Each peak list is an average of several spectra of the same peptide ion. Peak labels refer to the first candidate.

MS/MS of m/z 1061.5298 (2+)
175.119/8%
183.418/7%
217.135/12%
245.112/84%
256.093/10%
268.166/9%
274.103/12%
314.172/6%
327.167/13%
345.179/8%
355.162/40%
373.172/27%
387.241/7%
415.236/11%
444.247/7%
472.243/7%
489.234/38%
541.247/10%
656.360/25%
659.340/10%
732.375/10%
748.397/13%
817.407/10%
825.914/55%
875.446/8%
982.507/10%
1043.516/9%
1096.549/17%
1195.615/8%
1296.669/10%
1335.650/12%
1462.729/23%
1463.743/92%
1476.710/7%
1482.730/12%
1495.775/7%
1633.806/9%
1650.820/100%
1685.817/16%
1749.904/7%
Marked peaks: 175.12 y1, 256.09 b3-H2O, 268.17 internal VPA, 274.10 b3, 345.18 a4, 355.16 b4-H2O, 373.17 b4, 444.25 a5, 472.24 b5, 541.25 y4, 817.41 y16-NH3++, 825.91 y16++, 875.45 y17++, 982.51 y9, 1096.55 y10, 1195.62 y11, 1296.67 y12, 1482.73 y14, 1633.81 y16-NH3, 1650.82 y16
Candidates, best first: {"ADSVVPAGETVNGGTLINHDR": "99%"}
Formula: C88H144N28O33; Share of listed intensity explained: 48%; Cleavages seen: 10 of 20; Order not shown by the fragments: A1-S3, P6-A7, G8-E9, G13-I17, N18-D20

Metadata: Species: Escherichia coli. The fragmentation method was HCD.